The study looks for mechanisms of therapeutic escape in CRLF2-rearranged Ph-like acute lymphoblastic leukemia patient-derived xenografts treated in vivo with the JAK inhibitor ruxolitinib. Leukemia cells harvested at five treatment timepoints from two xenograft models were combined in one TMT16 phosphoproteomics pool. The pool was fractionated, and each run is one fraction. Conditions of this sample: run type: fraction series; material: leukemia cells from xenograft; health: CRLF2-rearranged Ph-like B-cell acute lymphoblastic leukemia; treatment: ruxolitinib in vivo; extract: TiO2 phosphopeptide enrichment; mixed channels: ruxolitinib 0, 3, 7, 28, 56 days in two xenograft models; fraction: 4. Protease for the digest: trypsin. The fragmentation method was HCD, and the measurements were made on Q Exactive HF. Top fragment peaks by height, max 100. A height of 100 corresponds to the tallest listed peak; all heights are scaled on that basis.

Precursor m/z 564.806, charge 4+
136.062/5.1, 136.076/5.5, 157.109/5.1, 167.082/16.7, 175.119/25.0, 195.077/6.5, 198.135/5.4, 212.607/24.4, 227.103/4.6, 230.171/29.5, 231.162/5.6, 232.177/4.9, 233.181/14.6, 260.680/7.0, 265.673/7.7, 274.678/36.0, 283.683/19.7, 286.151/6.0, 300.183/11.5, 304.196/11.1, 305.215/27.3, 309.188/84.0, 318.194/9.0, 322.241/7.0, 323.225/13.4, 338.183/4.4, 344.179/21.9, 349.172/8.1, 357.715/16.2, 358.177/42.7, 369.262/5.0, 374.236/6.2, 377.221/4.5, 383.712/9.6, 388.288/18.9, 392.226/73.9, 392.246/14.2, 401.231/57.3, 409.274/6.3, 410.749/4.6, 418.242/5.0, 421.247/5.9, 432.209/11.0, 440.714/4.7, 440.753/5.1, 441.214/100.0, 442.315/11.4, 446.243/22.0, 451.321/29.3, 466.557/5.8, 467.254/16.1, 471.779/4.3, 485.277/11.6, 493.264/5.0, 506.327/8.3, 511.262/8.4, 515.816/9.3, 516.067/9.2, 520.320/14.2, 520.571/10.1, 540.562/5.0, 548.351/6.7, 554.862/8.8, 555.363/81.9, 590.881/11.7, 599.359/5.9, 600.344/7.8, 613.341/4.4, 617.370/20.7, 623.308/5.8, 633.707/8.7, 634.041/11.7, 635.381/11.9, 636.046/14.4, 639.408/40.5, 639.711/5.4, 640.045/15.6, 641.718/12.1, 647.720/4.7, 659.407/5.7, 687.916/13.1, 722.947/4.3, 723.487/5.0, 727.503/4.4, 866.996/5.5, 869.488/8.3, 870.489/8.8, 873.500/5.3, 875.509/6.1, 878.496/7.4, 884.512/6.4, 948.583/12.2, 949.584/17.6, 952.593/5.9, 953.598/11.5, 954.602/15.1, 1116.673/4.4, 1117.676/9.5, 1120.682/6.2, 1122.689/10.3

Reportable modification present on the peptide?
Affirmative: a TMTpro tag on the N-terminus, phosphorylation on S3, phosphorylation on S5, a TMTpro tag on K10 and a TMTpro tag on K11.

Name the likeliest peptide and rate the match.
[TMTpro]-SRS[Phospho]PS[Phospho]PAPEK[TMTpro]K[TMTpro] - confident

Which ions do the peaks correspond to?
- y1, 451.321
- y2^2, 442.315
- y4^2, 555.363
- y5^2, 590.881
- y6^2, 639.408
- b1, 392.246
- b2, 548.351
- b2^2, 274.678
- b3^2, 358.177
- b2-18^2, 265.673
- b3-98, 617.370
- b3-98^2, 309.188
- b3-18^2, 349.172
- b4-98^2, 357.715
- b5-98^2, 441.214
- int PEK[TMTpro], 659.407
- tag ion, 305.215

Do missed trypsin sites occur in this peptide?
missed=2; after R2 and K10.

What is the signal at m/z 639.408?
At m/z 639.408: y6^2, corresponding to the last 6 residues (PAPEKK), charge 2+.

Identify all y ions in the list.
y1, y2, y4, y5 and y6.